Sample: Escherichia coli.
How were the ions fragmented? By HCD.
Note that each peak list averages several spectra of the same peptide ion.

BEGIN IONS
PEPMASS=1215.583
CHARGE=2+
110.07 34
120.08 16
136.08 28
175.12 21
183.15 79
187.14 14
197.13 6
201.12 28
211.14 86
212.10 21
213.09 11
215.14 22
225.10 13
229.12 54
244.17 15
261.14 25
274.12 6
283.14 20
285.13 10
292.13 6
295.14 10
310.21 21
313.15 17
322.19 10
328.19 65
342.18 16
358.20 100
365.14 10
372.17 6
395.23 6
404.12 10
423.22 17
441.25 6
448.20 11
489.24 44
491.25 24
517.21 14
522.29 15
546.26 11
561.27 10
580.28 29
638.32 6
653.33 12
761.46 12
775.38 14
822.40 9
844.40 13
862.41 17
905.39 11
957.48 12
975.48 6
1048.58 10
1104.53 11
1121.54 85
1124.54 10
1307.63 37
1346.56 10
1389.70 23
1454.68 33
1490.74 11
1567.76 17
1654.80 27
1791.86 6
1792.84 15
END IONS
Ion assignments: 175.12 is y1+ +R, 322.19 is y2+ +F, 1792.84 is y15+, 229.12 is b2+ +DI, 328.19 is b3+ +V, 491.25 is b4+ +Y, 638.32 is b5+ +F, 775.38 is b6+ +H, 862.41 is b7+ +S, 975.48 is b8+ +L, 844.40 is b7-H2O+, 957.48 is b8-H2O+, 201.12 is a2+, 372.17 is internal-FHS, 448.20 is internal-YFH, 110.07 is immonium H, 120.08 is immonium F, 136.08 is immonium Y
Match: DIVYFHSLFWPAMLEGSN(+0.98)FR
Estimated probability: 90%
Competing matches: none
Molecular formula: C116H160N26O30S
Explained intensity: 28%
Protein: Methionine--tRNA ligase (metG, P00959)
Location: 297-316